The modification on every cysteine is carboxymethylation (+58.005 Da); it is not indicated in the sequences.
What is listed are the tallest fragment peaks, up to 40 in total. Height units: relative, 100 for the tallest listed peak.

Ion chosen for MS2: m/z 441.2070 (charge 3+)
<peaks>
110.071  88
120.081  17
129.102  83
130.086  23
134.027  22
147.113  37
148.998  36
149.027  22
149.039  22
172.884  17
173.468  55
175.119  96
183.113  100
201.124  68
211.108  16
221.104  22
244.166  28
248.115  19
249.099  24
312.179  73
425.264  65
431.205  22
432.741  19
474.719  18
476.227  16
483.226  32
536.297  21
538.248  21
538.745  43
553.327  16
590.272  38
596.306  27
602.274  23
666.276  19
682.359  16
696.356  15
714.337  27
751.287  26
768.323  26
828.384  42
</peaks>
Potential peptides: {"EVQHNCQLHR": "confident"}
Precursor mass error: -0.1 ppm
Intensity explained: 48%
Bonds covered: 7 of 9
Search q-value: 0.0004
Residues whose order the peaks leave open: E1-Q3
Annotation: {"110.07": "H immonium", "175.12": "y(1)+", "201.12": "a(2)+", "211.11": "b(2)-H2O+", "312.18": "y(2)+", "425.26": "y(3)+", "476.23": "b(4)-H2O+", "483.23": "y(7)++", "536.30": "y(4)-NH3+", "538.75": "y(8)-NH3++", "553.33": "y(4)+", "590.27": "b(5)-H2O+", "714.34": "y(5)+", "751.29": "b(6)-H2O+", "828.38": "y(6)+"}

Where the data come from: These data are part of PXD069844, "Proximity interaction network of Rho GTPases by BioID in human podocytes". The sample derives from Homo sapiens. BioID proximity labelling in immortalized human podocytes with BirA-tagged RhoA, Rac1 and Cdc42 baits. Baits cover wild-type, nucleotide-free and constitutively active forms to map interactors of each nucleotide state. Experimental condition: material: immortalized podocytes, streptavidin pulldown; treatment: BioID bait Rac1; genotype: nucleotide-free mutant. Protease used: trypsin. Data were collected on Orbitrap Fusion.